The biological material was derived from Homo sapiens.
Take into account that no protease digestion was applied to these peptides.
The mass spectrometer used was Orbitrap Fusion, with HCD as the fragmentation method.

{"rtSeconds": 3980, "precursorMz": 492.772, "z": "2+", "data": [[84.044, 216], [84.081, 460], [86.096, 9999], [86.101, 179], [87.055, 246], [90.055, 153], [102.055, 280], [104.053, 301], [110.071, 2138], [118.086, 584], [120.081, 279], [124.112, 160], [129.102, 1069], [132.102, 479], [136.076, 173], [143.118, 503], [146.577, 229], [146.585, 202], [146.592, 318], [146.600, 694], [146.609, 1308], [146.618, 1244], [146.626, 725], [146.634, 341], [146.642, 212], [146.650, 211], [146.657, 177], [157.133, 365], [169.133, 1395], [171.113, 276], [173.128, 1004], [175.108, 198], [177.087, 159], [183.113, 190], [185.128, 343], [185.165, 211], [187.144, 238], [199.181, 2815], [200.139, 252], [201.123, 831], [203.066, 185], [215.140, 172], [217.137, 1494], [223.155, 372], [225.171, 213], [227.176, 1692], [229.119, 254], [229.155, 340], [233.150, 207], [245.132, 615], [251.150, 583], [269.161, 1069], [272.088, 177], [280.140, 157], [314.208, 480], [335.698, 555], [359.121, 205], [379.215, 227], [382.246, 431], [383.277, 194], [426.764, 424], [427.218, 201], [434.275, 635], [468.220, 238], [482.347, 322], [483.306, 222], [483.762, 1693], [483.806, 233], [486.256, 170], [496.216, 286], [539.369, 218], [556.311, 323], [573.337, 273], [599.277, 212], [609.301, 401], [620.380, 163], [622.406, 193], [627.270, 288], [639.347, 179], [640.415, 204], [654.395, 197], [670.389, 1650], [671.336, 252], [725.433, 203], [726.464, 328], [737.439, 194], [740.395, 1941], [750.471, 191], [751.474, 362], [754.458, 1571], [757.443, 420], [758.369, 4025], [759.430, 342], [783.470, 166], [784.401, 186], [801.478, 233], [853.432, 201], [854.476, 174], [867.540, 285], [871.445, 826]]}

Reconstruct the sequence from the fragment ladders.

The precursor, m/z 492.772 with charge state 2+, has neutral mass 983.529 Da.

y ions: C-terminus first, starting mass water plus a proton (19.018):
y1 132.102: +113.084 = L/I
y2 269.161: +137.059 = H
y3 382.246: +113.085 = L/I
y5 556.311: +174.065 = a gap that may be A + C, or S + S (this step gives no order)
y6 671.336: +115.025 = D
y7 758.369: +87.033 = S
y8 871.445: +113.076 = L/I
Gap between the last y ion and the whole peptide (MH+): 113.09 = L/I

b ladder as read from the N-terminus, with a proton (1.007) as the base:
b2 227.176: +226.169 = possibly L/I + L/I
b3 314.208: +87.032 = S

Together the steps give LLSD(174.065 Da)LHL, with each open stretch written as its mass. L = Leu or Ile.

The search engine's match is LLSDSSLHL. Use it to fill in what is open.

Gap 174.065 -> SS (174.064)
The peptide's calculated mass is 983.529 Da.

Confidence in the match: secure
Labelled peaks: 86.096 -> imm(L/I); 758.369 -> y7; 199.181 -> a2; 110.071 -> imm(H); 483.762 -> parent-H2O^2+; 227.176 -> b2; 269.161 -> y2; 173.128 -> internal LS-CO; 201.123 -> internal LS; 871.445 -> y8; 251.150 -> y2-H2O; 314.208 -> b3; 132.102 -> y1; 382.246 -> y3; 556.311 -> y5; 671.336 -> y6; 183.113 -> internal LS-H2O; 203.066 -> internal SD